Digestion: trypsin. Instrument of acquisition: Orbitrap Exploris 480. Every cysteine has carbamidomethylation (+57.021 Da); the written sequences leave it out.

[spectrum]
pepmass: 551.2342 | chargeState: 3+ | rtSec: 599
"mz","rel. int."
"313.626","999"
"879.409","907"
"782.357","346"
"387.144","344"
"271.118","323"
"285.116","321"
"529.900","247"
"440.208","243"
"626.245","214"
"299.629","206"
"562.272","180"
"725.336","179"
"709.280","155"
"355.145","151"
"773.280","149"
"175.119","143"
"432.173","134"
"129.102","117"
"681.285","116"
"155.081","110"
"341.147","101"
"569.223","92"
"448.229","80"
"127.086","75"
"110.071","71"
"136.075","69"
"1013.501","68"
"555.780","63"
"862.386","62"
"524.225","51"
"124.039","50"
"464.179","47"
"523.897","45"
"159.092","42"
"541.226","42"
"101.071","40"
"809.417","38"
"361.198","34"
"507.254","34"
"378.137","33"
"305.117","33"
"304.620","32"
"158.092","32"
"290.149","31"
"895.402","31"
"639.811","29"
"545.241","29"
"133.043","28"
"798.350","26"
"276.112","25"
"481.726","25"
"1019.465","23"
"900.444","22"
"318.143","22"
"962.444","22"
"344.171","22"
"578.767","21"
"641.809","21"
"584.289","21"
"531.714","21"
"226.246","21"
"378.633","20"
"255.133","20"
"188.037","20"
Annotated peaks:
| m/z | ion |
|---|---|
| 175.119 | y1 |
| 361.198 | y2 |
| 448.229 | y3 |
| 562.272 | y4 |
| 725.336 | y5 |
| 782.357 | y6 |
| 879.409 | y7 |
| 440.208 | y7^2 |
| 569.223 | b4 |
| 285.116 | b4^2 |
| 626.245 | b5 |
| 313.626 | b5^2 |
| 773.280 | b6 |
| 387.144 | b6^2 |
| 464.179 | b8^2 |
| 158.092 | y1-NH3 |
| 344.171 | y2-NH3 |
| 545.241 | y4-NH3 |
| 862.386 | y7-NH3 |
| 962.444 | y8-CH4SO |
| 1019.465 | y9-CH4SO |
| 276.112 | b4-H2O^2 |
| 304.620 | b5-H2O^2 |
| 305.117 | b5-NH3^2 |
| 709.280 | b6-CH4SO |
| 378.137 | b6-H2O^2 |
| 378.633 | b6-NH3^2 |
| 133.043 | a1 |
| 541.226 | a4 |
| 529.900 | precursor-CH4SO^3 |
| 127.086 | internal PG-CO |
| 155.081 | internal PG |
| 318.143 | internal PGY |
| 110.071 | imm(H) |
| 136.075 | imm(Y) |
| 159.092 | imm(W) |
Rank 1: CRDHGM[Oxidation]PGYNSWR - 99%
Elemental formula: C68H98N24O21S2
Error: +1.7 ppm
Matched intensity: 75%
Bonds covered: 9 of 12
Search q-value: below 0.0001
Order taken from the database: C1-H4